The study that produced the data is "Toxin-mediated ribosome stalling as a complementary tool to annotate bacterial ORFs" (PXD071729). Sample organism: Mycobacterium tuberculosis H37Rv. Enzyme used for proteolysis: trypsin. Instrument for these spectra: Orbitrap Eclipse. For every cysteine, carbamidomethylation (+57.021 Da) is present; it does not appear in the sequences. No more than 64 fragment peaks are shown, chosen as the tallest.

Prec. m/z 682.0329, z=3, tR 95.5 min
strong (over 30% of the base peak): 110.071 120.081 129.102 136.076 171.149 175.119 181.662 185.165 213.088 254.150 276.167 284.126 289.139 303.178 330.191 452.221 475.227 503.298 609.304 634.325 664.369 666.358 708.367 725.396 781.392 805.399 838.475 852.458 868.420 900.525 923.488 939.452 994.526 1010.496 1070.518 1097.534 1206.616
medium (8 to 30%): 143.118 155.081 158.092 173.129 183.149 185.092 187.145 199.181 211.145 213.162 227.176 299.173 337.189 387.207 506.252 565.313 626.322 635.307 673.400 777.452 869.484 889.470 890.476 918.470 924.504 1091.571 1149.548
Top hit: VAGGVAGNVIPDAASVTINYR
How sure: 99%
Lower-ranked matches: none
PTMs: none
Formula: C89H146N26O29
Mass error: +1.0 ppm
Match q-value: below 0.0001
Source protein: Putative succinyl-diaminopimelate desuccinylase DapE (dapE, P9WHS9)
Stretches of unproven order: V1-N8, P11-D12, S15-V16, N19-Y20
Annotation: y1 (175.119), y11 (1206.616), y5 (666.358), y7 (852.458), internal-PDA (284.126), b9 (725.396), b10 (838.475), y3 (452.221), Y immonium (136.076), y9 (994.526), b9-NH3 (708.367), b8-NH3 (609.304), y8 (923.488), y4 (565.313), b8 (626.322), y1-NH3 (158.092), a2 (143.118)